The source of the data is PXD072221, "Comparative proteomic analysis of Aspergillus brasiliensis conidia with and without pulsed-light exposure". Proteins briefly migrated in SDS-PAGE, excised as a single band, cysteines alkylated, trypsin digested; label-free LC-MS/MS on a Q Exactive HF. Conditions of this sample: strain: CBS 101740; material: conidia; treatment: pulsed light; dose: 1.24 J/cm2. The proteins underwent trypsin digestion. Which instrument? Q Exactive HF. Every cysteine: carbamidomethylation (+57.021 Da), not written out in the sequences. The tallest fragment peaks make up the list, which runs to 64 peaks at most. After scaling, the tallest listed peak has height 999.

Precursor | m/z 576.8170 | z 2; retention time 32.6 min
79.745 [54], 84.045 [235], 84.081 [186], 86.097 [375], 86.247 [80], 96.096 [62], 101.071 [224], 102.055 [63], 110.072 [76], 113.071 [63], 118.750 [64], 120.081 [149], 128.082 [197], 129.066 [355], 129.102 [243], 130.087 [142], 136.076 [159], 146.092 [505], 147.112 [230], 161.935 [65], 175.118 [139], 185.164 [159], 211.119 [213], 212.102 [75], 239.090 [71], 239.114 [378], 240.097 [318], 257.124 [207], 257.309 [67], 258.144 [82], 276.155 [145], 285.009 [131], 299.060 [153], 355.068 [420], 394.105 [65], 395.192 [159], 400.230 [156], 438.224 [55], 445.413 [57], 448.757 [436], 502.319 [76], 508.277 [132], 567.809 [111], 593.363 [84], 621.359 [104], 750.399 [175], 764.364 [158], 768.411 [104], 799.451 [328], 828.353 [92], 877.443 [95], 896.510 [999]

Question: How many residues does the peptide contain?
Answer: Peptide length = 10 residues.

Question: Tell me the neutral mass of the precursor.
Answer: Taking the proton mass 1.00728 off the m/z and then multiplying by 2 gives 1151.619 Da.

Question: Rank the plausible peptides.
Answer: QQPPAELLEK
Reliability: 99%

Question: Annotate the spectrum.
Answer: 896.510 [y8], 448.757 [y8(2+)], 239.114 [b2-18], 86.097 [Imm-L/I], 799.451 [y7], 240.097 [b2-17], 129.102 [y1-18], 84.045 [Imm-E-18], 147.112 [y1], 101.071 [a1], 257.124 [b2], 84.081 [Imm-K-17], 395.192 [PPAE internal], 400.230 [y7(2+)], 276.155 [y2], 130.087 [y1-17], 508.277 [PPAEL internal], 567.809 [precursor-18(2+)], 621.359 [PPAELL internal], 258.144 [y2-18], 502.319 [y4], 102.055 [Imm-E]

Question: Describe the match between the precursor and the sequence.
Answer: Expected m/z 576.8166; deviation +0.7 ppm.

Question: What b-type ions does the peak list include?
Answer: b2.

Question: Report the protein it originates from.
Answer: UDP-glucose 4-epimerase (ASPBRDRAFT_190464, A0A1L9UZN8), residues 359 to 368.

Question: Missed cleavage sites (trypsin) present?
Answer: No missed cleavages.